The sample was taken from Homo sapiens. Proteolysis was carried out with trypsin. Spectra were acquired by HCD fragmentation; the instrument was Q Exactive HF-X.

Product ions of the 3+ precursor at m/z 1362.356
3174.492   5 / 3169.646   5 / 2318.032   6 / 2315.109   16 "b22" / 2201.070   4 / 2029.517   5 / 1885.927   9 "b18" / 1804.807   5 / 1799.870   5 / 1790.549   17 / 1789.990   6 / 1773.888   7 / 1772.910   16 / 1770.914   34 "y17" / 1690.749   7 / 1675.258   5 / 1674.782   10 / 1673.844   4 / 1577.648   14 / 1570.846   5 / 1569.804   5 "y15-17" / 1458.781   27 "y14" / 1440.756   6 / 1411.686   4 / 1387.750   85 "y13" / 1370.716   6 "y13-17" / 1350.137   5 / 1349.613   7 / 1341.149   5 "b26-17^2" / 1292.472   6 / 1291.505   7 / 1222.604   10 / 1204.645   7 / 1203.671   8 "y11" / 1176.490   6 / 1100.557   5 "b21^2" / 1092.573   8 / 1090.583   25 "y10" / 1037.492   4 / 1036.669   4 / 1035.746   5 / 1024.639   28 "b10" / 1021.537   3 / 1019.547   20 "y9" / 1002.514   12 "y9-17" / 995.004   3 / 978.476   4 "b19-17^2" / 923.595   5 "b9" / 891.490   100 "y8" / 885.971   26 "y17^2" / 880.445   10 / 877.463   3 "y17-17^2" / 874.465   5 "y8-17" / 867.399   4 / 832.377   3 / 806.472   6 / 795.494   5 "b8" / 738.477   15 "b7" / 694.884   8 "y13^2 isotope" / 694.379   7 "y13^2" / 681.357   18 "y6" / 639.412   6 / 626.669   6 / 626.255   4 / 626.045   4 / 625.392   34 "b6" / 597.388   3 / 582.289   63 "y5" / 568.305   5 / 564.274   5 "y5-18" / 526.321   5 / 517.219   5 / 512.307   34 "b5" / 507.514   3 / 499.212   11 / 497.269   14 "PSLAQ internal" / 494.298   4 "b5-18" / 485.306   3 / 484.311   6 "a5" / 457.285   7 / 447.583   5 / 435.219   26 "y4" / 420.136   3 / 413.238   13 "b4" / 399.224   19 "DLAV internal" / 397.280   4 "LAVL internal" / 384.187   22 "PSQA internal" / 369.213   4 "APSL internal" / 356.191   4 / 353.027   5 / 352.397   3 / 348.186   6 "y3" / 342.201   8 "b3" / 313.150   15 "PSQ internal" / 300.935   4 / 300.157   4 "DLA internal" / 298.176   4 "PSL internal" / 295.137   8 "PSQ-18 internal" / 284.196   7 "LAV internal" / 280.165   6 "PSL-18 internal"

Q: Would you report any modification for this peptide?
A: Nope.

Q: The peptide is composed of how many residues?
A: 39 residues long.

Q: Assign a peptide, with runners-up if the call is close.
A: IDLAVLLGKTPSTMENDSSNLDPSQAPSLAQPLVFSNSK
Reliability: secure, 99%
Alternatives: -

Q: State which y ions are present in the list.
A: y3, y4, y5, y6, y8, y9, y10, y11, y13, y14 and y17.

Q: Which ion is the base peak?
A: The peak at m/z 891.490 is assigned to y8, which represents the last 8 residues (PLVFSNSK), charge 1+.

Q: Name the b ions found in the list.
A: b3, b4, b5, b6, b7, b8, b9, b10, b18, b21 and b22.